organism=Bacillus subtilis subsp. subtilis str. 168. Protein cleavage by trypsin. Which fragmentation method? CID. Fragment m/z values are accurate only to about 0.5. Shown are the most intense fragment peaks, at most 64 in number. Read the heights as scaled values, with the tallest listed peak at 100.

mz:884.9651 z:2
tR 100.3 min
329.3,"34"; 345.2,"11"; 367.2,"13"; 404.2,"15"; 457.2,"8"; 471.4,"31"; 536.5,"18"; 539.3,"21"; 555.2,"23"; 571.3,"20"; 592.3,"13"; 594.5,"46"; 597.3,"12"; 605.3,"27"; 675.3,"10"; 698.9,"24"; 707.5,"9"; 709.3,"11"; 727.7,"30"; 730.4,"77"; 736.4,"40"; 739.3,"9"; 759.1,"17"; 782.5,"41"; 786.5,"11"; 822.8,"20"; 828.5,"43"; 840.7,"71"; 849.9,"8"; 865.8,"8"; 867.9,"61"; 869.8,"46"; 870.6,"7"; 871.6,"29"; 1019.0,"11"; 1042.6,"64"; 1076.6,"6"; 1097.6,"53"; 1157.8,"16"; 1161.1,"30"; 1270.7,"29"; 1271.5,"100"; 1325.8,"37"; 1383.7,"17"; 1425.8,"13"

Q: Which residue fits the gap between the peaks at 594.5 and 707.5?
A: The distance between the peaks is 113.0, which fits the residue mass of leucine or isoleucine (L/I), 113.1.

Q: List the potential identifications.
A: LTNGIEVTAYIPGIGHN
Confidence: confident

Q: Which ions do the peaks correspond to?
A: 329.3 b3, 471.4 y9(2+) or a5, 571.3 y11(2+), 594.5 y6, 707.5 y7, 709.3 b7-H2O, 828.5 b8, 871.6 a9, 1042.6 y10, 1270.7 y12, 1383.7 y13, 1425.8 b14-NH3

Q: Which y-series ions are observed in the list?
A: y6, y7, y10, y11, y12 and y13.